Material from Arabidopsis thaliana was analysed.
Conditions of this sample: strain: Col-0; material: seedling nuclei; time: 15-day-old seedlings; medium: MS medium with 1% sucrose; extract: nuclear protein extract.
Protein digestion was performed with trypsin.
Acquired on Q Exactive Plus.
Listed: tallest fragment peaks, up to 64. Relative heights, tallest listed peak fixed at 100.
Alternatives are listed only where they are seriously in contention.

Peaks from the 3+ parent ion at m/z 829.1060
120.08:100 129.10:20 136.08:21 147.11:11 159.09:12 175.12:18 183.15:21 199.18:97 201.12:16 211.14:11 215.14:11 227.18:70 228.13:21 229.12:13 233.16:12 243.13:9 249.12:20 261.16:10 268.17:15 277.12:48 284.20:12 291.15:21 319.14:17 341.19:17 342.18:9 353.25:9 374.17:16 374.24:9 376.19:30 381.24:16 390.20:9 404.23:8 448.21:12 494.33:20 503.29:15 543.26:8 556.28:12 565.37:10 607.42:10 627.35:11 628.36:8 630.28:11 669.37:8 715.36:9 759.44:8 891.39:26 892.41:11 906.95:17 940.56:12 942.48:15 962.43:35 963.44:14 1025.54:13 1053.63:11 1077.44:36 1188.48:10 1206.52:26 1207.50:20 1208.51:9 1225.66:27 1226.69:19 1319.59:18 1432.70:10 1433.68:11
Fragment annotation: 120.08 = imm. F; 129.10 = y(1)-H2O+; 147.11 = y(1)+; 183.15 = int(PL-CO); 199.18 = a(2)+; 201.12 = int(EV-CO); 211.14 = int(PL); 215.14 = int(IE-CO); 227.18 = b(2)+; 229.12 = int(EV); 233.16 = int(LF-CO); 243.13 = int(IE); 249.12 = int(FE-CO); 261.16 = int(LF); 268.17 = int(VAP); 277.12 = int(FE); 284.20 = int(LGL); 341.19 = y(3)+; 374.24 = b(3)+; 376.19 = int(FEV); 390.20 = int(LFE); 503.29 = b(4)+; 543.26 = y(5)+; 607.42 = int(PLGLLI); 630.28 = y(6)+; 891.39 = y(9)+; 906.95 = y(18)++; 940.56 = b(9)+; 942.48 = y(19)++; 962.43 = y(10)+; 1053.63 = b(10)+; 1077.44 = y(11)+; 1188.48 = y(12)-H2O+; 1206.52 = y(12)+; 1319.59 = y(13)+; 1432.70 = y(14)+
Suggested sequence: LLFEVAPLGLLIEN[+0.9840]AGGFSSDGHK, 99%
Elemental formula: C114H177N27O35; Intensity explained: 68%; Cleavages seen: 16 of 23; Neutral mass: 2484.296 Da; Residues the ladder does not order: P7-G9, G16-F18, S20-D21, G22-H23